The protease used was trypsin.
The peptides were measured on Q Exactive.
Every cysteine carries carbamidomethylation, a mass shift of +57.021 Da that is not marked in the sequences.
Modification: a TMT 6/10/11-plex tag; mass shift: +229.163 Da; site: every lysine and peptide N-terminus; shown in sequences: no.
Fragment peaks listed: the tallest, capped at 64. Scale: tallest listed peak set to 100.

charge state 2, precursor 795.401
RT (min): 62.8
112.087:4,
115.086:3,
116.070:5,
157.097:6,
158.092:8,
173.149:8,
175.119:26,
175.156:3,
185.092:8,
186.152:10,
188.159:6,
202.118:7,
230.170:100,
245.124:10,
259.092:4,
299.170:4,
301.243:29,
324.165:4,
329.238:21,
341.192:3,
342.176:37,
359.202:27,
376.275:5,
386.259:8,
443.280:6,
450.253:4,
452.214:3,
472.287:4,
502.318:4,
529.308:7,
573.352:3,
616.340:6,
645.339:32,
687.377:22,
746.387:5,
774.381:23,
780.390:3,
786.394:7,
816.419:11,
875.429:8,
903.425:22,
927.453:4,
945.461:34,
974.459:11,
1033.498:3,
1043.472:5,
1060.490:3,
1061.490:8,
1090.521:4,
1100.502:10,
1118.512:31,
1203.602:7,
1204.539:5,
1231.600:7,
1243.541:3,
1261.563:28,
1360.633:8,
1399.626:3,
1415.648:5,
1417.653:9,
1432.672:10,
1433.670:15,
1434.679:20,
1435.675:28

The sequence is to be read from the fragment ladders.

The neutral mass is 1588.787 Da for the 2+ precursor at m/z 795.401.

Reading from the C-terminal end, the y series starts at water plus a proton (19.018):
y1 175.119: +156.101 = R
y3 359.202: +184.083 = perhaps P + S (order unknown)
y4 472.287: +113.085 = L/I
y5 529.308: +57.021 = G
y6 616.340: +87.032 = S
y7 687.377: +71.037 = A
y8 816.419: +129.042 = E
y9 945.461: +129.042 = E
y10 1060.490: +115.029 = D
y12 1204.539: +144.049 = perhaps G + S (order unknown)
y13 1261.563: +57.024 = G
From the final y ion to the whole peptide (MH+): 328.23 = V with the terminal +229.16

The b series goes from the N-terminus, and its starting value is a proton (1.007):
b1 329.238: +328.231 = V with the terminal +229.16
b2 386.259: +57.021 = G
b3 443.280: +57.021 = G
b5 645.339: +202.059 = perhaps A + M, or D + S (order unknown)
b6 774.381: +129.042 = E
b7 903.425: +129.044 = E
b8 974.459: +71.034 = A
b9 1061.490: +87.031 = S
b10 1118.512: +57.022 = G
b11 1231.600: +113.088 = L/I
The whole peptide (MH+ - H2O) lies 340.18 above the last b ion, matching an open gap

The complement of y 1060.490 lies 87.03 from b 443.280: S

The steps fix VGGSDEEASGL[184.083]R, where a mass stands for residues that they leave open. L = Leu or Ile.

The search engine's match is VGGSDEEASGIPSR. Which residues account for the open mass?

184.083: PS, 184.085 by calculation
Calculated mass 1588.790 Da; observed 1588.787 Da.

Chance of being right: 99%
Peaks accounted for: 175.12 [y(1)], 359.20 [y(3)], 472.29 [y(4)], 529.31 [y(5)], 616.34 [y(6)], 687.38 [y(7)], 816.42 [y(8)], 945.46 [y(9)], 1060.49 [y(10)], 1204.54 [y(12)], 1261.56 [y(13)], 329.24 [b(1)], 386.26 [b(2)], 443.28 [b(3)], 645.34 [b(5)], 774.38 [b(6)], 903.43 [b(7)], 974.46 [b(8)], 1061.49 [b(9)], 1118.51 [b(10)], 1231.60 [b(11)], 158.09 [y(1)-NH3], 245.12 [y(2)-NH3], 341.19 [y(3)-H2O], 342.18 [y(3)-NH3], 927.45 [y(9)-H2O], 1243.54 [y(13)-H2O], 1043.47 [b(9)-H2O], 1100.50 [b(10)-H2O], 301.24 [a(1)], 746.39 [a(6)], 875.43 [a(7)], 1033.50 [a(9)], 1090.52 [a(10)], 1203.60 [a(11)], 786.39 [precursor-H2O^2+], 157.10 [int(PS-CO)], 185.09 [int(PS)], 259.09 [int(EE)], 112.09 [Imm-R-NH3], 230.17 [intact tag]